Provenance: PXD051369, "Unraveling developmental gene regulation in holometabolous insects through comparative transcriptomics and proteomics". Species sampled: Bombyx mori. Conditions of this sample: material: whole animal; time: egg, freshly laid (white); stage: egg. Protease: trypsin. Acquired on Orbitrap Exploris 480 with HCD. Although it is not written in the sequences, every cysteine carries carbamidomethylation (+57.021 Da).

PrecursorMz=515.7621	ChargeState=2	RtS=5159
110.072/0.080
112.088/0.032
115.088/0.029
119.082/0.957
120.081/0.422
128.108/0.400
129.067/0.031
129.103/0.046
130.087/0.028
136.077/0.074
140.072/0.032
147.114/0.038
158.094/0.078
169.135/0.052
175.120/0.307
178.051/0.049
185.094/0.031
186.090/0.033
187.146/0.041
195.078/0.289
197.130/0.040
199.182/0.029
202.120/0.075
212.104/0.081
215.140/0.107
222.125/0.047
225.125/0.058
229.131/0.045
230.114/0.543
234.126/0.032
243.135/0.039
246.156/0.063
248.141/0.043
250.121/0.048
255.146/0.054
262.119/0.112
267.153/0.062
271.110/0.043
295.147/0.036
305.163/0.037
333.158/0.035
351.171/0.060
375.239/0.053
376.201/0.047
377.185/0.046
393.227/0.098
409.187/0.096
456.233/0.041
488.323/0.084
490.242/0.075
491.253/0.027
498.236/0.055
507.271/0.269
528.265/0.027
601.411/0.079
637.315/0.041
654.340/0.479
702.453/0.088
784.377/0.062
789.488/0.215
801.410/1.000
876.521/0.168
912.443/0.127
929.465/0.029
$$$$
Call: TQFFNFAR [0.99]
Monoisotopic mass: 1029.5032 Da | Error: +6.2 ppm
Peaks accounted for:
imm(R-NH3): 112.088
imm(F): 120.081
y_1-NH3: 158.094
y_1: 175.120
a_2: 202.120
b_2-H2O: 212.104
y_2-NH3: 229.131
b_2: 230.114
FN-CO internal: 234.126
y_2: 246.156
FN internal: 262.119
FF-CO internal: 267.153
FF internal: 295.147
NFA internal: 333.158
y_3-NH3: 376.201
b_3: 377.185
y_3: 393.227
FFN internal: 409.187
y_4-NH3: 490.242
y_4: 507.271
y_5-NH3: 637.315
y_5: 654.340
y_6-NH3: 784.377
y_6: 801.410
y_7-NH3: 912.443
y_7: 929.465